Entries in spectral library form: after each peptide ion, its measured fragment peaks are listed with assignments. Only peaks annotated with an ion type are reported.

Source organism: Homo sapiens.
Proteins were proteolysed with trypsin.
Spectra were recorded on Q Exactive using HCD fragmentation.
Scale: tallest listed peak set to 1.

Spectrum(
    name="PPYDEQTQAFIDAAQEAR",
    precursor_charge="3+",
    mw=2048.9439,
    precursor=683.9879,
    moz=[1091.543, 1030.448, 1020.512, 1002.461, 959.416, 873.444, 760.358, 730.305, 645.333, 602.248, 574.291, 503.256, 473.208, 375.200, 246.157, 175.119, 158.093],
    ab=[0.11, 0.31, 0.33, 0.12, 0.11, 0.48, 1.00, 0.29, 0.54, 0.13, 0.17, 0.27, 0.14, 0.11, 0.14, 0.74, 0.13],
    assignment=["y10", "b9", "y9", "a9", "b8", "y8", "y7", "b6", "y6", "b5", "y5", "y4", "b4", "y3", "y2", "y1", "y1-17"]
)
Chance of being right: 99%

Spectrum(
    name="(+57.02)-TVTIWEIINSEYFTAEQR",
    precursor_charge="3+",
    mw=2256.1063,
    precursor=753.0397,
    moz=[1244.556, 1227.532, 1043.477, 914.434, 900.478, 787.400, 751.369, 658.361, 604.306, 530.259, 503.257, 472.275, 454.263, 432.220, 429.215, 359.193, 341.217, 341.182, 316.128, 303.177, 286.149, 258.145, 230.150, 228.134, 227.177, 217.081, 215.139, 202.083, 201.124, 199.179, 197.127, 187.144, 175.119, 159.092, 159.079, 158.093],
    ab=[0.35, 0.13, 0.13, 0.74, 0.13, 0.50, 0.88, 0.34, 0.66, 0.16, 0.46, 0.21, 0.93, 0.12, 0.16, 0.20, 0.12, 0.66, 0.31, 0.49, 0.11, 0.56, 1.00, 0.13, 0.09, 0.09, 0.36, 0.10, 0.15, 0.12, 0.12, 0.12, 0.59, 0.56, 0.09, 0.16],
    assignment=["y10", "y10-17", "y8", "y7", "b7", "b6", "y6", "b5", "y5", "TIWE internal", "y4", "b4", "b4-18", "y3", "IWE internal", "b3", "IIN internal", "b3-18", "WE internal", "y2", "y2-17", "b2", "a2", "IN internal", "II internal", "SE internal", "TI internal", "NS internal", "VT internal", "II-28 internal", "TI-18 internal", "TI-28 internal", "y1", "imm(W)", "b1", "y1-17"]
)
Chance of being right: 90%